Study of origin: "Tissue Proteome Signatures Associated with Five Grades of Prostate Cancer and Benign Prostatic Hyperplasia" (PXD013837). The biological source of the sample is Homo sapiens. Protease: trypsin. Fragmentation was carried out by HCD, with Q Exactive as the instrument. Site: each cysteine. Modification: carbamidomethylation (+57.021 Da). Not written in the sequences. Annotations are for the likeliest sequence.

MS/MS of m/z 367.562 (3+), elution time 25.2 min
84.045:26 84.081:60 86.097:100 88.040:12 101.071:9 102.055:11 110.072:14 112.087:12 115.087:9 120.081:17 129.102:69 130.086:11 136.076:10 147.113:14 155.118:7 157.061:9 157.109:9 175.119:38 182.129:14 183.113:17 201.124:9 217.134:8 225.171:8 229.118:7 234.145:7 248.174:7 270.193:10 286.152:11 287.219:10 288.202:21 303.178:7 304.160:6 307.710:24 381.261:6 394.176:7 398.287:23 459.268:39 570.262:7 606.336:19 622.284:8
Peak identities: imm. Q-NH3 84.045, imm. K-NH3 84.081, imm. L/I 86.097, imm. Q 101.071, imm. R-NH3 112.087, imm. F 120.081, y1-H2O 157.109, y1 175.119, b4²⁺ 248.174, b2 270.193, y2-NH3 286.152, y2 303.178, b3-NH3 381.261, b3 398.287, y4 459.268, y5 606.336
Suggested sequence: RLKPFGVQR, 0.99
Modified residues: none | Elemental formula: C50H85N17O11 | Calculated monoisotopic mass: 1099.6614 Da | Explained intensity: 55% | Cleavages seen: 6 of 8 | Protein match: Glyoxylate reductase/hydroxypyruvate reductase (GRHPR, Q9UBQ7) | Taxon: Homo sapiens | Observed mass: 1099.664 Da | Order not fixed by the main ion series: R1-L2, G6-V7